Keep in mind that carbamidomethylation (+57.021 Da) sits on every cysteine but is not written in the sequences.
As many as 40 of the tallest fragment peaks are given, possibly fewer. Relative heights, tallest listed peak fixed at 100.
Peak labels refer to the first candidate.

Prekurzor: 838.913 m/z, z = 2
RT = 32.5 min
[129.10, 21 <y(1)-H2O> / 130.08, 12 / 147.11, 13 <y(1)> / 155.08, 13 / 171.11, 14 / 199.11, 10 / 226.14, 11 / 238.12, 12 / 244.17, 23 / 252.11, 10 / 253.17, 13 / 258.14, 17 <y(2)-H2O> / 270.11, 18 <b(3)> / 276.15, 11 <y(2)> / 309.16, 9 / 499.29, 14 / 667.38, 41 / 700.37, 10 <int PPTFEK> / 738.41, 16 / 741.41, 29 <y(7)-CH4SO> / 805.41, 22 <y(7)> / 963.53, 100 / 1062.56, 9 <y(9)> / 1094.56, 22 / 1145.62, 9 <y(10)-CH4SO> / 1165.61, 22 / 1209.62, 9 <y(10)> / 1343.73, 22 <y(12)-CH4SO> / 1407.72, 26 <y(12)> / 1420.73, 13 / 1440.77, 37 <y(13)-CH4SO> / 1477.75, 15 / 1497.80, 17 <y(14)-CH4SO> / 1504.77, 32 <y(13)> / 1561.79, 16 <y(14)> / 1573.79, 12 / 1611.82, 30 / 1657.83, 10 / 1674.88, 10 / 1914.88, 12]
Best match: DGPPTFEKPAM(ox)TIEK
P(correct): 99%
Lower-ranked matches: none in contention
Molecular formula: C74H117N17O25S; Explained intensity: 42%; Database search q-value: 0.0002; Residues whose order the peaks leave open: P4-T5, E7-K8, P9-I13
Likely interfering peptide: TPGPGTAMPQAPAGPTPK, 2+, precursor 838.42. Ions: b(2) 199.11, y(2) 244.17, y(5) 499.29, y(7) 667.38, y(8) 738.41, y(10) 963.53, y(11) 1094.56, y(12) 1165.61, y(15) 1420.73, y(16) 1477.75

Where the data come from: Proteolysis: trypsin. The mass spectrometer used for acquisition was Q Exactive.